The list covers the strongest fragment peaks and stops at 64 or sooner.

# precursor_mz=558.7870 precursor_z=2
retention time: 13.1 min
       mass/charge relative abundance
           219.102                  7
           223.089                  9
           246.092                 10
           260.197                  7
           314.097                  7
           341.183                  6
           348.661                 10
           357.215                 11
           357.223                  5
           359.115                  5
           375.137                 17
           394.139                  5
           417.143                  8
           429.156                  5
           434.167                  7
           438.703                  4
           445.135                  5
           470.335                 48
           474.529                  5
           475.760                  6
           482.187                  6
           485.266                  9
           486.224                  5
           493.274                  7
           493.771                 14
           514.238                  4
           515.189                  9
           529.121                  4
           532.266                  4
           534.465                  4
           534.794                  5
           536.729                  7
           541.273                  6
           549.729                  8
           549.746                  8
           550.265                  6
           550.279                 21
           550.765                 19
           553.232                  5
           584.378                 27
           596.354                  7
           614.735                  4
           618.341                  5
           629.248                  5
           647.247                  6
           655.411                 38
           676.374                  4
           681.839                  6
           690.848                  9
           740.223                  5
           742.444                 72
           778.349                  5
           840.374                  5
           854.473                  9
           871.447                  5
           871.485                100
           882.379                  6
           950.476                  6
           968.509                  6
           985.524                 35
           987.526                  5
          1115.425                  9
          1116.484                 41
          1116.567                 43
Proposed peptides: {"MNESANPILK": 0.60, "MNESANPIIK": 0.35}
The I/L forms fit the peaks equally well.
Precursor neutral mass: 1115.559 Da
Matched peaks (first sequence): y8 871.485, y7 742.444, y4 470.335, p 1116.567, y6 655.411, y9 985.524, y5 584.378, p-NH3(2+) 550.279, b3 375.137, b2 246.092, b5-H2O 515.189, y8-NH3 854.473, y2 260.197, y9(2+) 493.274, y9-NH3 968.509, b6 647.247, b4-NH3 445.135

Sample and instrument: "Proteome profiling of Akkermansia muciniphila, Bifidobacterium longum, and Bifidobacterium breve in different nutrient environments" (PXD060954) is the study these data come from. Source organism: Akkermansia muciniphila ATCC BAA-835. Digested with trypsin. Spectra were acquired on timsTOF Pro.